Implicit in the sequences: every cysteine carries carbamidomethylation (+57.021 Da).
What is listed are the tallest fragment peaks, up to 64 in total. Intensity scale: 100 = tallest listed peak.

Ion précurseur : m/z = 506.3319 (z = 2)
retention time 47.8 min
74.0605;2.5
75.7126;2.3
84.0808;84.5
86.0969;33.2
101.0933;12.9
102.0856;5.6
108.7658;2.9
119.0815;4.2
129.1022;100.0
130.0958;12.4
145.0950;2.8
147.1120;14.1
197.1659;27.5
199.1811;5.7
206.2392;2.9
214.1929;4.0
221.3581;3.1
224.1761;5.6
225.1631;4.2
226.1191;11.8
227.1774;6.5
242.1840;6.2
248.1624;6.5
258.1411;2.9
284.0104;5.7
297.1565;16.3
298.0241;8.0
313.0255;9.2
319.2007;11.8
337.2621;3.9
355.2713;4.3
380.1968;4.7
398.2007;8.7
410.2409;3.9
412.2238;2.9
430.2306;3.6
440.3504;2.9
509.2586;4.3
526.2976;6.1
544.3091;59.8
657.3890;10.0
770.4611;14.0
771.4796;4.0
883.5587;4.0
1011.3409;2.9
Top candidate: KIILPQATK (99%)
Modified residues: none; Bonds covered: 7 of 8; Protein match: Amino acid ABC transporter, amino acid-binding protein/permease protein (SPD_1098, A0A0H2ZPN9); Protein positions: 641-649; Organism: Streptococcus pneumoniae; Order not shown by the fragments: P5-Q6
Fragment matches: 147.1120 [y(1)], 248.1624 [y(2)], 319.2007 [y(3)], 544.3091 [y(5)], 657.3890 [y(6)], 883.5587 [y(8)], 242.1840 [b(2)], 355.2713 [b(3)], 129.1022 [y(1)-18], 430.2306 [y(4)-17], 526.2976 [y(5)-18], 224.1761 [b(2)-18], 225.1631 [b(2)-17], 337.2621 [b(3)-18], 214.1929 [a(2)], 297.1565 [int(PQA)], 398.2007 [int(PQAT)], 410.2409 [int(LPQA)], 74.0605 [imm T], 84.0808 [imm K-17], 86.0969 [imm L/I]

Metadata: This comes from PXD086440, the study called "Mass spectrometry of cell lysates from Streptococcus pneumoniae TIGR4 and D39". Species listed for the study: Streptococcus pneumoniae TIGR4 and Streptococcus pneumoniae D39. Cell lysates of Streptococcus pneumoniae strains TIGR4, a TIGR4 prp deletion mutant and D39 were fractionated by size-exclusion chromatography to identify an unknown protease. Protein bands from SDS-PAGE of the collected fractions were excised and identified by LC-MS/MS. Protein cleavage by trypsin. Acquisition instrument: Q Exactive HF.